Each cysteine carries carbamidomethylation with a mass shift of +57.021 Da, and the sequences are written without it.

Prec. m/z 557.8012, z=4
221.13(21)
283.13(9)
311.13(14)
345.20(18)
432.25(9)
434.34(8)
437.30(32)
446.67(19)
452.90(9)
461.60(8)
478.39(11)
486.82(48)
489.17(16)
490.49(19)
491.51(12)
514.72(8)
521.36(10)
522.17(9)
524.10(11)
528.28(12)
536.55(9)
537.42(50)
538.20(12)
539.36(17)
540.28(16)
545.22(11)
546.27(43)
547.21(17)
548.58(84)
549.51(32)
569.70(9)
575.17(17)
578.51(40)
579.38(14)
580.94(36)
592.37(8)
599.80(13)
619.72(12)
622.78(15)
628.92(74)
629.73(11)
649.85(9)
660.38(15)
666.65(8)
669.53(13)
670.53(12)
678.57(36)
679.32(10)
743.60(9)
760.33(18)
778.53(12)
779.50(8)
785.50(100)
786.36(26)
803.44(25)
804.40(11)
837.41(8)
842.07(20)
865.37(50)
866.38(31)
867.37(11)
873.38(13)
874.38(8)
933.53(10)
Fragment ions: 345.20 -> y3+; 432.25 -> y4+; 489.17 -> y5+; 546.27 -> y6+; 578.51 -> y12++; 592.37 -> b5+; 760.33 -> b7+; 486.82 -> b9++; 537.42 -> b10++; 785.50 -> b15++; 842.07 -> b16++; 580.94 -> b17+++; 437.30 -> b8++ or y9++; 452.90 -> y14+++ or b13+++; 628.92 -> y13++ or b19+++; 669.53 -> b13-H2O++ or y14-H2O++; 678.57 -> y14++ or b13++; 873.38 -> y9+ or b8+; 547.21 -> y6+ M+1
Candidate: FHGYSPAIVTGKPVDLGGSLGR
Estimated confidence: 0.99
Alternatives: n/a
Calculated monoisotopic mass: 2227.1750 Da
Error: +0.3 ppm
Protein: Glutamate dehydrogenase (KP509_14G088200, A0A8T2TA27)
Position in protein: 160-181
Organism: Ceratopteris richardii
Precursor neutral mass: 2227.176 Da
Stretches of unproven order: F1-S5, P6-A7, I8-V9, G11-D15, L20-R22

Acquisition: Taxon: Ceratopteris richardii. Sample conditions: run type: fraction series; material: frond extract; extract: native extract, size exclusion chromatography. For digestion, trypsin was used. For these measurements the instrument was Orbitrap Fusion. Expect fragment mass errors of up to 0.5 m/z.